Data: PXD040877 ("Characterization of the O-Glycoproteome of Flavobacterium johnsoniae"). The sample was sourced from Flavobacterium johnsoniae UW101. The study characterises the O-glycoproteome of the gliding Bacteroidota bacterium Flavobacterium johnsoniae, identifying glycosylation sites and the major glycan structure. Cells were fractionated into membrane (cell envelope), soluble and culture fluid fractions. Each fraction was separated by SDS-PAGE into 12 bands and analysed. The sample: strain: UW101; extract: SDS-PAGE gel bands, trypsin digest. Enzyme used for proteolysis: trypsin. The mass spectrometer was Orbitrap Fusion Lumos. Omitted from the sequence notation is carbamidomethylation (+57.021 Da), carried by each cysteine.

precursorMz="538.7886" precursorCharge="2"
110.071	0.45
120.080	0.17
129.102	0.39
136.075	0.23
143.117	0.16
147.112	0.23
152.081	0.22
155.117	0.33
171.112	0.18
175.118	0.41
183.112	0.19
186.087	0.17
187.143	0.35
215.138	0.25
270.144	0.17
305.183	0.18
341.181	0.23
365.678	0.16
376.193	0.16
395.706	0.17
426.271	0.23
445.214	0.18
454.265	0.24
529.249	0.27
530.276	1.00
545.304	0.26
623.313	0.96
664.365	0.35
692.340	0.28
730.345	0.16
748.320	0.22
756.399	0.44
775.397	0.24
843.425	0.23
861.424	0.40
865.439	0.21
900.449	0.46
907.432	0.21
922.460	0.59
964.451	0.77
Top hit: [+26.0157]-KGEIPTSYR (probable)
Modifications: an acetaldehyde adduct on the N-terminus
Bond coverage: 5 of 8
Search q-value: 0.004
Annotation:
- 175.118: y(1)
- 623.313: y(5)
- 865.439: y(7)
- 922.460: y(8)
- 155.117: b(1)
- 341.181: b(3)
- 454.265: b(4)
- 426.271: a(4)
- 530.276: parent-NH3++
- 136.075: imm(Y)